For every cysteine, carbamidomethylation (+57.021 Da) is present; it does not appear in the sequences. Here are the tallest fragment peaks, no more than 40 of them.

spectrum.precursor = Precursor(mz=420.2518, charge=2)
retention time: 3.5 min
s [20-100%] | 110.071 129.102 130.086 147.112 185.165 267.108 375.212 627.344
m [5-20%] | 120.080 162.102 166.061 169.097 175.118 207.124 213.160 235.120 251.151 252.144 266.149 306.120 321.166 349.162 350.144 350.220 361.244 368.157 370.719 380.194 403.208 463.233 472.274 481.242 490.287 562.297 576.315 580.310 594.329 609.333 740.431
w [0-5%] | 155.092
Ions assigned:
y1 147.112
y3 361.244
y4 490.287
y5 627.344
y6 740.431
y6^2 370.719
b2 213.160
b3 350.220
b5 580.310
y1-H2O 129.102
y1-NH3 130.086
y4-H2O 472.274
y5-H2O 609.333
b5-H2O 562.297
a2 185.165
internal-LH 251.151
internal-HE 267.108
internal-HET-H2O 350.144
internal-HET 368.157
internal-LHE 380.194
internal-LHET 481.242
immonium H 110.071
Sequence: VLHETIK (0.99)
Explained intensity: 69% | Order not fixed by the main ion series: none

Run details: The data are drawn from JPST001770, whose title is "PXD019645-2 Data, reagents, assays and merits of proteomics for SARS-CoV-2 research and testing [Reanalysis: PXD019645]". Peptides were generated by digestion with trypsin. The peptides were measured on Orbitrap Fusion Lumos.